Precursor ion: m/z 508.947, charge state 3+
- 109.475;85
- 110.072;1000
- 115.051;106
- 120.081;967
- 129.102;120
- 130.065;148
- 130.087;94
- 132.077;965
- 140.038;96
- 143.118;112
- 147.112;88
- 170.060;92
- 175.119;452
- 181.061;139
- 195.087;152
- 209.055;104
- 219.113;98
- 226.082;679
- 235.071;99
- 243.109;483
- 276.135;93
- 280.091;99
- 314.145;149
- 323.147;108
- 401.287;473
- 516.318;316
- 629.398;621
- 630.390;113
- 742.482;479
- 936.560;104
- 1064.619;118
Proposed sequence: NQAFGAGHLIDILR
ID confidence: high
Modifications: none; Chemical formula: C68H109N21O19; Intensity explained: 72%; Bond coverage: 9 of 13; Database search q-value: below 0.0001; Observed mass: 1523.819 Da; Stretches of unproven order: N1-Q2, G5-A6, G7-H8
What each peak is: 110.07: imm(H) | 120.08: imm(F) | 226.08: b2-NH3 | 629.40: y5 | 243.11: b2 | 742.48: y6 | 401.29: y3 | 175.12: y1 | 516.32: y4 | 195.09: int GH | 314.15: b3 | 1064.62: y10 | 323.15: int GAGH | 936.56: y8 | 219.11: int AF | 276.14: int AFG

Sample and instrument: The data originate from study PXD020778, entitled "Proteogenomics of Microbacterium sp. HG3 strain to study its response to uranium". The biological material was derived from Microbacterium sp. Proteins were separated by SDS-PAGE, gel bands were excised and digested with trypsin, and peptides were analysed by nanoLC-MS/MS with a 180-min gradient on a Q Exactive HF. Experimental condition: strain: HG3. Protease used: trypsin. The measurements were made on Q Exactive HF.